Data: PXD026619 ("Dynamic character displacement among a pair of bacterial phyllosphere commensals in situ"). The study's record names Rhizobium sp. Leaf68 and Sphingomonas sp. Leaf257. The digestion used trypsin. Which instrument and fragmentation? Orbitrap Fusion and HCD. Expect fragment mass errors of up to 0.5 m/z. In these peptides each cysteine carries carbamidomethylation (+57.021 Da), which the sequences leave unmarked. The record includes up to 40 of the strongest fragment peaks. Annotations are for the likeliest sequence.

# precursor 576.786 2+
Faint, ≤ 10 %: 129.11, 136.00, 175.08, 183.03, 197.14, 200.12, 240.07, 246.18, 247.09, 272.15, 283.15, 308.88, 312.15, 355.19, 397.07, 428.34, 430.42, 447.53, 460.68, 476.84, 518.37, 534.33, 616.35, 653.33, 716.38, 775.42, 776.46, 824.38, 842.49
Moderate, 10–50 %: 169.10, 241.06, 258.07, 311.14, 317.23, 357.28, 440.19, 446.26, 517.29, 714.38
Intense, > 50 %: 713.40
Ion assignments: 175.08 [y1]; 183.03 [b2]; 246.18 [y2]; 283.15 [a3]; 308.88 [y6²⁺]; 311.14 [b3]; 317.23 [y3]; 357.28 [y7²⁺]; 440.19 [b4]; 446.26 [y4]; 517.29 [y5]; 518.37 [y5+i]; 616.35 [y6]; 713.40 [y7]; 714.38 [y7+i]; 824.38 [y8-H2O]; 842.49 [y8]
Top hit: [Gln->pyro-Glu]-QAQEPVAEAAR (0.99)
Mods: cyclisation to pyroglutamate on the N-terminus | Chemical formula: C48H77N15O18 | Bond coverage: 9 of 10